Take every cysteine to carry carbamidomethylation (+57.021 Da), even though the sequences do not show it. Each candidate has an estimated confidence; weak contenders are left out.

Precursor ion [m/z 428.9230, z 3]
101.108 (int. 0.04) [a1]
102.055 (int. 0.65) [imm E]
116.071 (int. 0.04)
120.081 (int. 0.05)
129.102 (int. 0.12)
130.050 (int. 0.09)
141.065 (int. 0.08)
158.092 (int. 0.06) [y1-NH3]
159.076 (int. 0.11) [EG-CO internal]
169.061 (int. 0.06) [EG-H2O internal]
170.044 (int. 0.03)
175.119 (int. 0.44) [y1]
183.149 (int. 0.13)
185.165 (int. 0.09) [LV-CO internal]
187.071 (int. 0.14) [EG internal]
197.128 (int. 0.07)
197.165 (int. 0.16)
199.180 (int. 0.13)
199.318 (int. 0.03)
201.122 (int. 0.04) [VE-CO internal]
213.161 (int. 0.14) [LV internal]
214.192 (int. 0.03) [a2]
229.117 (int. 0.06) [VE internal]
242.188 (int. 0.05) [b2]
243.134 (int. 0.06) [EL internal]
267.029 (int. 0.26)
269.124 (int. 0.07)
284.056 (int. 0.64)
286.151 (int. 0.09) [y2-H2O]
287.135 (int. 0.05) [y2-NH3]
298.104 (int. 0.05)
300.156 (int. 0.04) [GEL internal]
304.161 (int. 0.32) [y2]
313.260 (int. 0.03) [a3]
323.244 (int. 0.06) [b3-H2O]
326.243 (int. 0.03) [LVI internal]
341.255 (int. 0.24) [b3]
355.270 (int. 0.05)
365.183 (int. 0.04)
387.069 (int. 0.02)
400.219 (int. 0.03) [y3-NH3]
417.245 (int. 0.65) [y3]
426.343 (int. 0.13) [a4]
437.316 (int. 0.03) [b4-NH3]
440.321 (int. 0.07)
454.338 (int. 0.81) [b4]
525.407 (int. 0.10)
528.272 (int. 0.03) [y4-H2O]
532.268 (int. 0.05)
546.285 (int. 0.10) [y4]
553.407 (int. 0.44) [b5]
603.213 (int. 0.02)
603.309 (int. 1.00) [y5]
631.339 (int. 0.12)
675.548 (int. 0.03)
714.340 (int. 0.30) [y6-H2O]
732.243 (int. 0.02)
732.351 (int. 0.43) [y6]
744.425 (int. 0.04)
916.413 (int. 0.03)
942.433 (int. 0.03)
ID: KLVIVEGELER (almost certain, 99%)
Molecular formula: C57H101N15O18; Intensity explained: 73%; Bond coverage: 9 of 10; Residues the ladder does not order: K1-L2

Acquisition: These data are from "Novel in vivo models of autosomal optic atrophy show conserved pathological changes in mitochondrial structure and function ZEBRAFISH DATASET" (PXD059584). The analysed material came from Danio rerio. Conditions of this sample: material: larval heads. The peptides result from digestion with trypsin. Data acquired on Q Exactive. Note that fragments of known charge are reported as if singly charged.